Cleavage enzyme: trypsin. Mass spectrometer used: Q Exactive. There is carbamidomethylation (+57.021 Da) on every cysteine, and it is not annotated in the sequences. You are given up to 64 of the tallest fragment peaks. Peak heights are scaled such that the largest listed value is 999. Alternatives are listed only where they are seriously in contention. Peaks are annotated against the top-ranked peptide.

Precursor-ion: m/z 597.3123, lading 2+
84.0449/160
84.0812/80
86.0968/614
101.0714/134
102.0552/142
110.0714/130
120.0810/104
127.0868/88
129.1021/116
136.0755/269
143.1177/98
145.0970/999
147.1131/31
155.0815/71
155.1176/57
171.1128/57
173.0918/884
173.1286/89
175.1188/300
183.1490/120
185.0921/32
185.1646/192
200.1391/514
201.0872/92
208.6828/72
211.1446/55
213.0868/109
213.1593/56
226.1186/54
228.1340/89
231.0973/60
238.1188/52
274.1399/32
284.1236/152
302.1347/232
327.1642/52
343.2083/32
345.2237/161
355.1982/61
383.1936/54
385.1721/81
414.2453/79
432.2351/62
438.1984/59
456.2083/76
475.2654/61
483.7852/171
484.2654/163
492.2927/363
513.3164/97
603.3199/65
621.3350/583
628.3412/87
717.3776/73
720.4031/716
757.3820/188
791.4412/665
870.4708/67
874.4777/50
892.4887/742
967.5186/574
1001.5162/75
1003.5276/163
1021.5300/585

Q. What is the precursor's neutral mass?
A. 1192.610 Da; that is (m/z − 1.00728) times 2.

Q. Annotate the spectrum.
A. 175.1188 y1 | 345.2237 y3 | 492.2927 y4 | 621.3350 y5 | 720.4031 y6 | 791.4412 y7 | 892.4887 y8 | 1021.5300 y9 | 173.0918 b2 | 302.1347 b3 | 475.2654 y4-NH3 | 603.3199 y5-H2O | 874.4777 y8-H2O | 1003.5276 y9-H2O | 155.0815 b2-H2O | 284.1236 b3-H2O | 385.1721 b4-H2O | 456.2083 b5-H2O | 145.0970 a2 | 274.1399 a3 | 143.1177 AV-CO internal | 171.1128 AV internal | 201.0872 AE internal | 213.0868 ET-H2O internal | 231.0973 ET internal | 84.0449 immonium E-H2O | 86.0968 immonium L/I | 102.0552 immonium E | 120.0810 immonium F

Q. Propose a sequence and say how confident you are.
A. TAETAVEFGLR
Estimated confidence: 0.99

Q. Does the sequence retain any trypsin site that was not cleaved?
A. None were missed.

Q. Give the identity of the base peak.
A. mz=145.0970; ion=a2; description=the first 2 residues (TA), charge 1+, minus CO

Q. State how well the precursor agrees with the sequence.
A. Calculated m/z 597.3117 implies an error of +1.0 ppm.